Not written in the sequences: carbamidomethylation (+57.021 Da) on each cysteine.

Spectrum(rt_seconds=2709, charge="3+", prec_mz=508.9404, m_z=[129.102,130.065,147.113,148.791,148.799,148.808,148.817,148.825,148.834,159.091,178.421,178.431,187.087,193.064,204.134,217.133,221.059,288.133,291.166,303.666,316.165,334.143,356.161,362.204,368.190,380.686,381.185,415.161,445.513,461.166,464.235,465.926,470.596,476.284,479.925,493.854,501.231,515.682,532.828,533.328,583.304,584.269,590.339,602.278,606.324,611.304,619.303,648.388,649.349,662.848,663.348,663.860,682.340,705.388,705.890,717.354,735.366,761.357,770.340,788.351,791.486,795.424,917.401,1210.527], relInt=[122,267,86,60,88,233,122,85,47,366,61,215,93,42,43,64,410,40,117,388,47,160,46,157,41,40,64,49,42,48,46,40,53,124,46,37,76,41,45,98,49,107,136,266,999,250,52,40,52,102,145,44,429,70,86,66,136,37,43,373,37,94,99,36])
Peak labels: y1 +K (147.113); y8++ (476.284); y9++ +L (532.828); y10++ +D (590.339); b4 (461.166); y1-H2O (129.102)
Call: [-17.0265]-QSFDLSVKAQYKK [90%]
Intensity explained: 7% | Bonds covered: 4 of 12 | Order taken from the database: Q1-F3, S6-K12
Probably co-isolated: KAADDTWEPFASGK, 3+, precursor 508.24. Ions: y2 (204.134); y3 (291.166); y4 (362.204); b5 (501.231); b6 (602.278); y6 (606.324); y7 (735.366); b7 (788.351); b8 (917.401)

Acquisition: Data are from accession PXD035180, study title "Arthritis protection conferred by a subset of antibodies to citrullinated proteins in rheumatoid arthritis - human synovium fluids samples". Organism(s): Homo sapiens. The sample: material: synovial fluid, immunoprecipitated; clinical group: rheumatoid arthritis. Digestion: trypsin. MS instrument: Orbitrap Fusion Lumos | fragmentation: HCD.